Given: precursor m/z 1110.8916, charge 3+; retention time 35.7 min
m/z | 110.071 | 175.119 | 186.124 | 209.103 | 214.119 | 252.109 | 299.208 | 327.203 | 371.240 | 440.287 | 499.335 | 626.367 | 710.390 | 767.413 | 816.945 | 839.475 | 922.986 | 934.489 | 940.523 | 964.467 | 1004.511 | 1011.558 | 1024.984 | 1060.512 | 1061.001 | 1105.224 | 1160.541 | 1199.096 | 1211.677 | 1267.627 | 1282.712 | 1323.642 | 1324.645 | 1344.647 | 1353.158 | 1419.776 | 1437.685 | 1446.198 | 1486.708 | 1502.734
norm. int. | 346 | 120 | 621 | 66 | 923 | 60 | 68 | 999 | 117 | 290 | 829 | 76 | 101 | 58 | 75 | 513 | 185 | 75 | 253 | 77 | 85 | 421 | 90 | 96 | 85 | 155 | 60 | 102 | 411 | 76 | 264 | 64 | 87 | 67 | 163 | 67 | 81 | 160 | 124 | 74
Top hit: NVIIWGNHSSSQYPDVNHATVATPAGDKPVR [firm]
Modified residues: none; Formula: C146H224N44O46; Calculated monoisotopic mass: 3329.6541 Da; Precursor error: -0.3 ppm
Fragment ions: y1 (175.119); y3 (371.240); y3^2 (186.124); y4 (499.335); y8 (839.475); y9 (940.523); y10 (1011.558); y12 (1211.677); y13 (1282.712); y14 (1419.776); y14^2 (710.390); y15^2 (767.413); y16^2 (816.945); y18^2 (922.986); y19^2 (1004.511); y23^2 (1199.096); y24^2 (1267.627); y25^2 (1324.645); y26^2 (1353.158); y27^2 (1446.198); y28^2 (1502.734); b2 (214.119); b3 (327.203); b4 (440.287); b5 (626.367); b8 (934.489); b12 (1323.642); b13 (1486.708); b18^2 (1024.984); y26-NH3^2 (1344.647); y27-NH3^2 (1437.685); a3 (299.208); precursor-NH3^3 (1105.224); int. HA (209.103); int. NH (252.109); Imm-H (110.071)

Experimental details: Proteins were digested with trypsin. Fragmentation technique: HCD.